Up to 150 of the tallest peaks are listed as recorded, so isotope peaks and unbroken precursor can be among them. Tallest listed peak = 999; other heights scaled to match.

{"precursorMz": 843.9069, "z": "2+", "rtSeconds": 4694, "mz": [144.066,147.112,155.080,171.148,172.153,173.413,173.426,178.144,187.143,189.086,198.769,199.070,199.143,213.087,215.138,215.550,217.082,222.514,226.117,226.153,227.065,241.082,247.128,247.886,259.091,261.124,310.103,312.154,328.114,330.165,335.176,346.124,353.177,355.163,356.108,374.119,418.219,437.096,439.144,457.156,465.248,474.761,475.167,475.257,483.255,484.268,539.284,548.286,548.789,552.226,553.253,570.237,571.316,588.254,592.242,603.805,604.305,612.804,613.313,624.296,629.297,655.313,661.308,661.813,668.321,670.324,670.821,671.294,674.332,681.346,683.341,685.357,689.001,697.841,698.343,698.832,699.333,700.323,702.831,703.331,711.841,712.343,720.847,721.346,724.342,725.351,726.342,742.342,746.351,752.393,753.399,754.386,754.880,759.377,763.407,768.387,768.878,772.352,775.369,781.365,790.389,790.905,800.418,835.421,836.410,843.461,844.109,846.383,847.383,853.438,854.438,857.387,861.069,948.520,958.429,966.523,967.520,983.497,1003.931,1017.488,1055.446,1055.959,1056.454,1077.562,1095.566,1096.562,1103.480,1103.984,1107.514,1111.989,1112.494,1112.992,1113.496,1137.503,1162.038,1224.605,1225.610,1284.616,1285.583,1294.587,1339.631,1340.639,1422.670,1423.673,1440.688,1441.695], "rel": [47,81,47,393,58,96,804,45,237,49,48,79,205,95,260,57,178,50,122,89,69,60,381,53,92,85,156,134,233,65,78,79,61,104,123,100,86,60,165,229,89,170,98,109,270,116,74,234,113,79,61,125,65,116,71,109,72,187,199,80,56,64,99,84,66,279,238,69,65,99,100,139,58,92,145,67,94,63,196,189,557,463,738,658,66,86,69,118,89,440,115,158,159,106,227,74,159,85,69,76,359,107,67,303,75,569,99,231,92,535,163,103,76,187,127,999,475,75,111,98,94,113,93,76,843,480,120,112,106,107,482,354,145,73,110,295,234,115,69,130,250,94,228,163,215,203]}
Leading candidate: KPQEPTATIEEDTLD
Confidence: very high
Monoisotopic mass: 1685.7996 Da
Cleavages seen: 11 of 14
Source protein: YtxH domain-containing protein (WMQ36_22560, A0ABV1DBL4)
Observed mass: 1685.799 Da
Order not fixed by the main ion series: K1-P2, Q3-E4, L14-D15
Ions assigned: y2 (247.128) | y5 (592.242) | y10 (1107.514) | b2 (226.153) | b4 (483.255) | b6 (681.346) | b7 (752.393) | b8 (853.438) | b9 (966.523) | b10 (1095.566) | b10++ (548.286) | b11 (1224.605) | b11++ (612.804) | b12 (1339.631) | b12++ (670.324) | b13 (1440.688) | b13++ (720.847) | y3-H2O (330.165) | b4-H2O (465.248) | b8-H2O (835.421) | b8-NH3 (836.410) | b8-H2O++ (418.219) | b9-H2O (948.520) | b9-H2O++ (474.761) | b10-H2O (1077.562) | b10-H2O++ (539.284) | b11-H2O++ (603.805) | b12-H2O++ (661.308) | b13-H2O (1422.670) | b13-H2O++ (711.841) | b14-H2O++ (768.387) | b14-NH3++ (768.878) | internal TI-CO (187.143) | internal DT-CO (189.086) | internal DT-H2O (199.070) | internal TI (215.138) | internal DT (217.082) | internal PQ (226.117) | internal EE-H2O (241.082) | internal EE (259.091) | internal EDT-H2O (328.114) | internal EDT (346.124) | internal PQE (355.163) | internal EED-H2O (356.108) | internal EED (374.119) | internal EEDT (475.167) | internal PTATIE (613.313) | internal PQEPTA (624.296) | b10++ isotope (548.789) | b11-H2O++ isotope (604.305) | b12-H2O++ isotope (661.813) | b12++ isotope (670.821) | b13-H2O++ isotope (712.343) | b13++ isotope (721.346) | b7 isotope (753.399) | b8 isotope (854.438) | b9 isotope (967.520) | b10 isotope (1096.562) | b11 isotope (1225.610) | b12 isotope (1340.639) | b13-H2O isotope (1423.673) | b13 isotope (1441.695)

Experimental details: The sample: material: cell lysate; treatment: vehicle (DMSO); time: 4 h. Digestion enzyme: trypsin. The instrument was Orbitrap Fusion.